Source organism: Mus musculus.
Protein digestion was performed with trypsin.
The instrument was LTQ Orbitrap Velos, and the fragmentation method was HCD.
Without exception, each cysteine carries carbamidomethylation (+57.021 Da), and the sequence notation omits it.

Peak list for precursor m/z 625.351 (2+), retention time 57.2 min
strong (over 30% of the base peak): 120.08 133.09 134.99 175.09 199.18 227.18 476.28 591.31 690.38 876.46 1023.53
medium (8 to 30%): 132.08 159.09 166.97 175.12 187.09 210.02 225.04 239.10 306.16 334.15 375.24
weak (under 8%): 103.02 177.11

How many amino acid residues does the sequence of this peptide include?
It contains 10 residues.

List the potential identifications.
  LLFWVDTTVR, probability 0.99

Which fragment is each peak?
120.08	immonium F
159.09	immonium W
175.12	y1
199.18	a2
227.18	b2
306.16	internal FW-CO
334.15	internal FW
476.28	y4
591.31	y5
690.38	y6
876.46	y7
1023.53	y8

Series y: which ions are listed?
y1, y4, y5, y6, y7 and y8.

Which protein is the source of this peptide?
Calmodulin-regulated spectrin-associated protein 3 (Camsap3, Q80VC9), residues 169 to 178.